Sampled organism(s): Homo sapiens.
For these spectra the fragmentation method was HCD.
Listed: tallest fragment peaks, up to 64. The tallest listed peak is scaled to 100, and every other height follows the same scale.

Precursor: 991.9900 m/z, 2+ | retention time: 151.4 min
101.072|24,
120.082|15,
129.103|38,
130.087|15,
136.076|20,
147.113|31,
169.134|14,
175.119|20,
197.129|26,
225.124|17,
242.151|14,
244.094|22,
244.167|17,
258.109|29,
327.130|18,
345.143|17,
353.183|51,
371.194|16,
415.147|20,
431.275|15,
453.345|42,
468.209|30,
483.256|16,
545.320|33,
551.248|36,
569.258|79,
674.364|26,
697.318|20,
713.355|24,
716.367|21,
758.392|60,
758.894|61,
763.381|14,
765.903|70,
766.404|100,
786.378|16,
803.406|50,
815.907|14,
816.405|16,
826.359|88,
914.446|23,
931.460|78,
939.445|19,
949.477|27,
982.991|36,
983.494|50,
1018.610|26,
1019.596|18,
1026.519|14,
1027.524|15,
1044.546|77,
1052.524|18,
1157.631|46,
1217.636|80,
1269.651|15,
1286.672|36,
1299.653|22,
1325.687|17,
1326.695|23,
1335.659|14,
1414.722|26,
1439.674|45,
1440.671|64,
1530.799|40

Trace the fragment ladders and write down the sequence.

For precursor m/z 991.9900 and charge 2+: neutral mass 1981.965 Da.

y ions: C-terminus first, starting mass water plus a proton (19.018):
y1 147.113: +128.095 = K
y3 431.275: +284.162 = a mass that would fit Q + R
y4 545.320: +114.045 = N
y5 674.364: +129.044 = E
y6 803.406: +129.042 = E
y7 931.460: +128.054 = Q
y8 1044.546: +113.086 = L/I
y9 1157.631: +113.085 = L/I
y10 1286.672: +129.041 = E
y11 1414.722: +128.050 = Q
Subtract the last y ion from the whole peptide (MH+): 568.25 = a stretch of undetermined residues

b series, read from the N-terminus, starting from a proton (1.007):
b? 225.124: +224.117 = a stretch of undetermined residues
b? 353.183: +128.059 = Q
b? 468.209: +115.026 = D
b? 569.258: +101.049 = T
b? 697.318: +128.060 = Q
b? 826.359: +129.041 = E
b? 939.445: +113.086 = L/I
b? 1052.524: +113.079 = L/I

Putting the steps together: <gap 224.117>QDTQELLQEEN<gap 284.162>K. This is not a full sequence. I and L are not distinguished.

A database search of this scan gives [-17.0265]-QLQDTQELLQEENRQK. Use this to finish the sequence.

Gap 224.117 -> [-17.0265]-QL (224.116)
Gap 284.162 -> RQ (284.160)
The peptide's calculated mass is 1981.970 Da.

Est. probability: 99%
Peaks accounted for: {"101.072": "immonium Q", "129.103": "y1-H2O", "130.087": "y1-NH3", "147.113": "y1", "197.129": "a2", "225.124": "b2", "242.151": "int. LQ", "244.094": "int. QD", "258.109": "int. QE", "327.130": "int. QDT-H2O", "345.143": "int. QDT", "353.183": "b3", "371.194": "int. QEL", "431.275": "y3", "468.209": "b4", "545.320": "y4", "551.248": "b5-H2O", "569.258": "b5", "674.364": "y5", "697.318": "b6", "758.392": "y12^2", "758.894": "y12^2 M+1", "786.378": "y6-NH3", "803.406": "y6", "815.907": "y13^2", "816.405": "y13^2 M+1", "826.359": "b7", "931.460": "y7", "939.445": "b8", "982.991": "precursor-H2O^2", "983.494": "precursor-H2O^2 M+1", "1027.524": "y8-NH3", "1044.546": "y8", "1052.524": "b9", "1157.631": "y9", "1269.651": "y10-NH3", "1286.672": "y10", "1414.722": "y11"}